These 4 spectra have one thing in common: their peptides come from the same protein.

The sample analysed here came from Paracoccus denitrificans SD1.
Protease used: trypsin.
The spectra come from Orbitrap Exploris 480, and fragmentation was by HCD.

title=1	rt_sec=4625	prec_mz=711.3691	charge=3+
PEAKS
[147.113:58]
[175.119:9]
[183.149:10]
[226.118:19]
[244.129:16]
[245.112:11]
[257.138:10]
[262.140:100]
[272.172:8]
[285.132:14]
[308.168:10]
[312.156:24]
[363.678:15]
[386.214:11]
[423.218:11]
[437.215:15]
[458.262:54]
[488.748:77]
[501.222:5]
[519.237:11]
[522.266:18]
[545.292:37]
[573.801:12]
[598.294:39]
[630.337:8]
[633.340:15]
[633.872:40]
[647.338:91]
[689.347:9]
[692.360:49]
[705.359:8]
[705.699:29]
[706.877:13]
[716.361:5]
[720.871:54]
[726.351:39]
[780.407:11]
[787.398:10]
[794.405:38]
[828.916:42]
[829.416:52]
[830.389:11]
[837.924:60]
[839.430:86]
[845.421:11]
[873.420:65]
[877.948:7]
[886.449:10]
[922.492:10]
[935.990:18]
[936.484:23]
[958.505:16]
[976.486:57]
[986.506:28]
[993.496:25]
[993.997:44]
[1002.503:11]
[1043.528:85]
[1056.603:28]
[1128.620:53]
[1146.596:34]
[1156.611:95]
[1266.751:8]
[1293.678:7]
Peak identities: 147.113 -> y1, 262.140 -> y2, 458.262 -> y4, 545.292 -> y5, 692.360 -> y6, 839.430 -> y7, 976.486 -> y8, 488.748 -> y8++, 1146.596 -> y10, 573.801 -> y10++, 630.337 -> y11++, 386.214 -> b4, 598.294 -> b6, 726.351 -> b7, 363.678 -> b7++, 873.420 -> b8, 437.215 -> b8++, 986.506 -> b9, 1043.528 -> b10, 522.266 -> b10++, 1156.611 -> b11, 1293.678 -> b12, 647.338 -> b12++, 720.871 -> b13++, 794.405 -> b14++, 837.924 -> b15++, 886.449 -> b16++, 935.990 -> b17++, 993.496 -> b18++, 244.129 -> y2-H2O, 245.112 -> y2-NH3, 828.916 -> b15-H2O++, 829.416 -> b15-NH3++, 845.421 -> a8, 958.505 -> a9, 1128.620 -> a11, 705.359 -> p-H2O+++, 705.699 -> p-NH3+++, 257.138 -> internal HF-CO, 285.132 -> internal HF, 312.156 -> internal PVD, 519.237 -> internal HFFS, 993.997 -> b18++ isotope
Candidate sequences:
#1 ASARPDQFIGIHFFSPVDK [99%]

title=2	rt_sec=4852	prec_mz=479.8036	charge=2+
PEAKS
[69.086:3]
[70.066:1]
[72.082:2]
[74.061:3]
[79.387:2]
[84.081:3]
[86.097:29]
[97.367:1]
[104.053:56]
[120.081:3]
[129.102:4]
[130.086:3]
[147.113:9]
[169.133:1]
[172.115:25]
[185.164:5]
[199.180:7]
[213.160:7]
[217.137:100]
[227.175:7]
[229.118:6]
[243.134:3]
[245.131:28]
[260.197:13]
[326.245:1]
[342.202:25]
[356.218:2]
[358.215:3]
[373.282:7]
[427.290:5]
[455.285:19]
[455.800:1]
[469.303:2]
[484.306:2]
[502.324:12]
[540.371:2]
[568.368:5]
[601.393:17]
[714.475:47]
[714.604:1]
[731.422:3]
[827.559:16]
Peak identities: 147.113 -> y1, 260.197 -> y2, 373.282 -> y3, 502.324 -> y4, 601.393 -> y5, 714.475 -> y6, 827.559 -> y7, 245.131 -> b2, 358.215 -> b3, 129.102 -> y1-H2O, 130.086 -> y1-NH3, 484.306 -> y4-H2O, 217.137 -> a2, 185.164 -> internal LV-CO, 199.180 -> internal LL-CO, 213.160 -> internal LV, 227.175 -> internal LL, 229.118 -> internal VE, 243.134 -> internal EI, 326.245 -> internal LLV, 342.202 -> internal LVE, 356.218 -> internal EII, 455.285 -> internal LLVE, 72.082 -> immonium V, 84.081 -> immonium K-NH3, 86.097 -> immonium L/I, 104.053 -> immonium M
Candidate sequences:
#1 MLLVEIIK [99%]

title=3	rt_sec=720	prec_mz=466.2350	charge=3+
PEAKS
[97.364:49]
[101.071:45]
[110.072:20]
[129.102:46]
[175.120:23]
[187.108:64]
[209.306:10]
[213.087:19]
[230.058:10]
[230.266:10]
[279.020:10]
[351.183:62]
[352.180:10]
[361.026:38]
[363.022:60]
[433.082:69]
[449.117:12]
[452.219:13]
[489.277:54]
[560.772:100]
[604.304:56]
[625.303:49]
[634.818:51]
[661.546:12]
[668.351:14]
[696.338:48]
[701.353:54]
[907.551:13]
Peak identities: 175.120 -> y1, 489.277 -> y4, 604.304 -> y5, 701.353 -> y6, 351.183 -> y6++, 634.818 -> y11++, 625.303 -> b6, 696.338 -> b7, 101.071 -> a2, 668.351 -> a7, 187.108 -> internal SV, 213.087 -> internal PD
Candidate sequences:
#1 GANRPEAPDQSVR [99%]

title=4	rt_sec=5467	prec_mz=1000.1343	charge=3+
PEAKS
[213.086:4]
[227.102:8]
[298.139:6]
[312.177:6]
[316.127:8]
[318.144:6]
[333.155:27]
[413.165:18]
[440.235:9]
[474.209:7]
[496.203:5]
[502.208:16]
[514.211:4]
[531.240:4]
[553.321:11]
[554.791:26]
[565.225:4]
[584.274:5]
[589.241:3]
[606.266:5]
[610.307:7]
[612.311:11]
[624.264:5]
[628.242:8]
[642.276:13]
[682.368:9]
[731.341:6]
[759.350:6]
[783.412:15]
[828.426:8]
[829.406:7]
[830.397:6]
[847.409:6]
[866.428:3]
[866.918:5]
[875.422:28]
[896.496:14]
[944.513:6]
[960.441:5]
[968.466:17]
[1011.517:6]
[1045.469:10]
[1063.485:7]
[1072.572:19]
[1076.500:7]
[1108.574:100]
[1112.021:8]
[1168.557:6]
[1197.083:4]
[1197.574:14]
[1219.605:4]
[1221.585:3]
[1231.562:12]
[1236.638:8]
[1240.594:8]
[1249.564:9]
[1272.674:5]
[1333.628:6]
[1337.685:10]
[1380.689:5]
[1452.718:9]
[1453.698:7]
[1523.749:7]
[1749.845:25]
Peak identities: 312.177 -> y2, 440.235 -> y3, 553.321 -> y4, 682.368 -> y5, 783.412 -> y6, 896.496 -> y7, 1011.517 -> y8, 1108.574 -> y9, 554.791 -> y9++, 1236.638 -> y10, 1337.685 -> y11, 1452.718 -> y12, 1523.749 -> y13, 1749.845 -> y15, 875.422 -> y15++, 968.466 -> y16++, 1076.500 -> y18++, 1112.021 -> y19++, 1168.557 -> y20++, 1197.083 -> y21++, 1240.594 -> y22++, 1333.628 -> y23++, 333.155 -> b3, 606.266 -> b5, 847.409 -> b8, 1063.485 -> b10, 1249.564 -> b11, 1219.605 -> y10-NH3, 610.307 -> y10-NH3++, 866.428 -> y15-H2O++, 866.918 -> y15-NH3++, 316.127 -> b3-NH3, 502.208 -> b4-NH3, 589.241 -> b5-NH3, 759.350 -> b7-NH3, 829.406 -> b8-H2O, 1045.469 -> b10-H2O, 1231.562 -> b11-H2O, 213.086 -> internal PD, 227.102 -> internal PE, 298.139 -> internal PEA, 413.165 -> internal PEAD, 642.276 -> internal PEADTQ
Candidate sequences:
#1 QGFWSGLASEWPEADTQPDLTEIQHR [99%]

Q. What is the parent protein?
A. 3-hydroxyacyl-CoA dehydrogenase (Pden_2871, A1B611).

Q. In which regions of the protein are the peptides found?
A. GANRPEAPDQSVR (310-322), ASARPDQFIGIHFFSPVDK (447-465), MLLVEIIK (466-473), QGFWSGLASEWPEADTQPDLTEIQHR (607-632).

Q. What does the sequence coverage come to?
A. They cover 66 of 727 residues (9%).